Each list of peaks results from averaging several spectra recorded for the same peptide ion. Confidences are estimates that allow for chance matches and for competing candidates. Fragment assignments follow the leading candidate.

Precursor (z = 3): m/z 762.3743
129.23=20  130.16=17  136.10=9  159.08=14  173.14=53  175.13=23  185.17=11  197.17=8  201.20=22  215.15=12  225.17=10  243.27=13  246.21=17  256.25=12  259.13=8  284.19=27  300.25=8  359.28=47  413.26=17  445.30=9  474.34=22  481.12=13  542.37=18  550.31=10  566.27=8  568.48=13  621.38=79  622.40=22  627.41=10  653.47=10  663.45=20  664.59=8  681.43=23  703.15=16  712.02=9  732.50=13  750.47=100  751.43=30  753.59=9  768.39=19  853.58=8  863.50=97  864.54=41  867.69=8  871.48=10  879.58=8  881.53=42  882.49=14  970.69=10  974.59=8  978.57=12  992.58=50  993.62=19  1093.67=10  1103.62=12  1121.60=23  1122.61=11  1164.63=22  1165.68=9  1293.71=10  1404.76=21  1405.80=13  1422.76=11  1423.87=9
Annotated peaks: 750.47 is y6; 863.50 is y7; 621.38 is y5; 173.14 is a2; 992.58 is y8; 359.28 is y3; 881.53 is b8; 864.54 is y7 iso1; 751.43 is y6 iso1; 1121.60 is y9; 681.43 is b6; 175.13 is y1; 622.40 is y5 iso1; 474.34 is y4; 201.20 is b2; 1164.63 is b10; 1404.76 is y11; 663.45 is b6-H2O; 993.62 is y8 iso1; 768.39 is b7 or b13^2; 246.21 is y2; 703.15 is y11^2 or b12-H2O^2; 882.49 is b8 iso1; 159.08 is W immonium; 1405.80 is y11 iso1; 732.50 is y6-H2O; 978.57 is b9; 1103.62 is y9-H2O; 1422.76 is b12; 1122.61 is y9 iso1; 1293.71 is b11; 871.48 is y14^2; 445.30 is b4; 1165.68 is b10 iso1; 1423.87 is b12 iso1; 712.02 is b12^2; 974.59 is y8-H2O; 664.59 is b6-H2O iso1
Peptide: TVDEVHSLPWEELEFDIAR [0.99]
Molecular formula: C103H153N25O34 | Monoisotopic mass: 2284.1012 Da | Intensity explained: 76% | Bond coverage: 15 of 18 | Order taken from the database: T1-V2, D3-E4, S7-L8

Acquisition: The sample was obtained from Zea mays. Note that fragmentation was by HCD. Expect fragment mass errors of up to 0.5 m/z.